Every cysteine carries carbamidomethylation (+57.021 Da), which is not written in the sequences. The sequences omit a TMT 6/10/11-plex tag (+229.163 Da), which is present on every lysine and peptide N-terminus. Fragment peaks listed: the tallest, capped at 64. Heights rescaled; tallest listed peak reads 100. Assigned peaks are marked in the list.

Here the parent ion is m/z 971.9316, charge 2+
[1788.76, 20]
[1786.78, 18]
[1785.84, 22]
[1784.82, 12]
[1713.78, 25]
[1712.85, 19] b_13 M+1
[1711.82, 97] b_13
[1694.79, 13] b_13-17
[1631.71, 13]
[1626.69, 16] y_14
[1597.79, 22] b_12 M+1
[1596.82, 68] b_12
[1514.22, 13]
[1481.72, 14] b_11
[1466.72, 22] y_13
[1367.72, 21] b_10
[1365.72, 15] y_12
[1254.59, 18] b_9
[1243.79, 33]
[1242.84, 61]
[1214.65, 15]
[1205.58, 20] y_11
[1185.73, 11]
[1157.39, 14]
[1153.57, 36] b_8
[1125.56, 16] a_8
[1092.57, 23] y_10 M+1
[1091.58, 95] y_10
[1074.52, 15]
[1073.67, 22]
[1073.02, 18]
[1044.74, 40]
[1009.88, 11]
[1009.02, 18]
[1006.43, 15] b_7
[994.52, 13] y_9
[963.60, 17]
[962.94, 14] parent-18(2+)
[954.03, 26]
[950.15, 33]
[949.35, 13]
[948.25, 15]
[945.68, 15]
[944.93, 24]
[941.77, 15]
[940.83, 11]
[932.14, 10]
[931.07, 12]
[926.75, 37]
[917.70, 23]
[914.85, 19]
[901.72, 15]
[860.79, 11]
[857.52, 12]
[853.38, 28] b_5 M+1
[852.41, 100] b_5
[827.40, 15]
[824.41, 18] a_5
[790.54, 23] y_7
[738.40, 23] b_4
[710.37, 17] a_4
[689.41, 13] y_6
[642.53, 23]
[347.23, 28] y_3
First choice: SCTCNPGFTLNDDGR (confident, 99%)
Elemental formula: C75[13C]4H124N23[15N]O29S2
Error: -1.3 ppm
Share of listed intensity explained: 53%
Source protein: Fibulin-5 (Fbln5, Q9WVH9)
Species: Mus musculus
Neutral mass: 1941.849 Da
Termini: one end was not made by the enzyme
Stretches of unproven order: G14-R15

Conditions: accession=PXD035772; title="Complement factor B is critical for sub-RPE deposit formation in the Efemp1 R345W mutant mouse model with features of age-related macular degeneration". Species of origin: Mus musculus. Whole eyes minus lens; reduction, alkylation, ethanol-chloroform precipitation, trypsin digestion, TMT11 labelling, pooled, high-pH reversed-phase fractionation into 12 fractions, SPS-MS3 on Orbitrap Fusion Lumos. Cleavage enzyme: trypsin. The instrument was Orbitrap Fusion Lumos, and the fragmentation method was CID. Low-resolution MS/MS; allow 0.5 m/z on fragment masses.